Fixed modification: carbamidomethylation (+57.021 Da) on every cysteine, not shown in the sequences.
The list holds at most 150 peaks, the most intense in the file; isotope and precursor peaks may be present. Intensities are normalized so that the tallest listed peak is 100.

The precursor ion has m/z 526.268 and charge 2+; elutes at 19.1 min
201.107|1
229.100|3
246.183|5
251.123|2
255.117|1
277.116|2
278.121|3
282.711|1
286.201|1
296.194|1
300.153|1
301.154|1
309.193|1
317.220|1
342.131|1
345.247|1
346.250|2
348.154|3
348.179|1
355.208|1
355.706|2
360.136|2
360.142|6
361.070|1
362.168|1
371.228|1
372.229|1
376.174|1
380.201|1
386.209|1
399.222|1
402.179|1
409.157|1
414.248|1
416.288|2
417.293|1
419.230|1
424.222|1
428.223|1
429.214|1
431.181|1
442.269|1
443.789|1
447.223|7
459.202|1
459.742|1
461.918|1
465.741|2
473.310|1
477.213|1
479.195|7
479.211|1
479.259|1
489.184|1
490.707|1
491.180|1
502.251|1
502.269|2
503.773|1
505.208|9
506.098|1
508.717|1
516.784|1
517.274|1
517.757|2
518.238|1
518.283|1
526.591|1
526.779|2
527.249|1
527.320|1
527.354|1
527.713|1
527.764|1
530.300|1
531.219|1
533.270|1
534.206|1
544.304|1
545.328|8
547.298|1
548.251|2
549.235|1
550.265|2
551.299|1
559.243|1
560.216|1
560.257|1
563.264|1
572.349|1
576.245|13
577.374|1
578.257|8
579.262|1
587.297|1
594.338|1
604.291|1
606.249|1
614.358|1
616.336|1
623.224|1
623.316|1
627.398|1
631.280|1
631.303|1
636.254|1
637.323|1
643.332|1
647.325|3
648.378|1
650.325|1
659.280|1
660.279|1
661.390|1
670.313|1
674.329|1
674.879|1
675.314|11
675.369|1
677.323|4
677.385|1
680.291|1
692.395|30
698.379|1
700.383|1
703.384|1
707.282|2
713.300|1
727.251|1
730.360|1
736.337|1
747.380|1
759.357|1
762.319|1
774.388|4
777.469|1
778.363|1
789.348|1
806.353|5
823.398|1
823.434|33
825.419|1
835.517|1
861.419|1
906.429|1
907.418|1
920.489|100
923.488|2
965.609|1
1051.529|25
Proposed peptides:
* MPMFEAVVK | 99%
Formula: C48H78N10O12S2; Monoisotopic mass: 1050.5242 Da; Matched intensity: 69%; Bonds covered: 7 of 8; Stretches of unproven order: V8-K9
Identified fragments:
246.183,y2+ +VK
345.247,y3+ +V
416.288,y4+ +A
545.328,y5+ +E
692.395,y6+ +F
823.434,y7+ +M
920.489,y8+ +P
229.100,b2+ +MP
360.142,b3+ +M
636.254,b5+ +FE
707.282,b6+ +A
806.353,b7+ +V
675.369,y6-NH3+
342.131,b3-H2O+
201.107,a2+
778.363,a7+
517.757,prec-NH3++
1051.529,prec+
277.116,internal FE
300.153,internal EAV
348.154,internal FEA
399.222,internal EAVV
447.223,internal FEAV
479.195,internal MFEA
505.208,internal PMFE
576.245,internal PMFEA
675.314,internal PMFEAV
417.293,y4+ isotope

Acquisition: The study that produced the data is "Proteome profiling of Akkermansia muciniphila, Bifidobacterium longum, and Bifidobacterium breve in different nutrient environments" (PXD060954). Sample from Akkermansia muciniphila ATCC BAA-835. Sample conditions: strain: ATCC BAA-835; treatment: monoculture; medium: BHI base medium; material: cell pellet; time: 24 h. Enzyme used for proteolysis: trypsin. The data come from timsTOF Pro.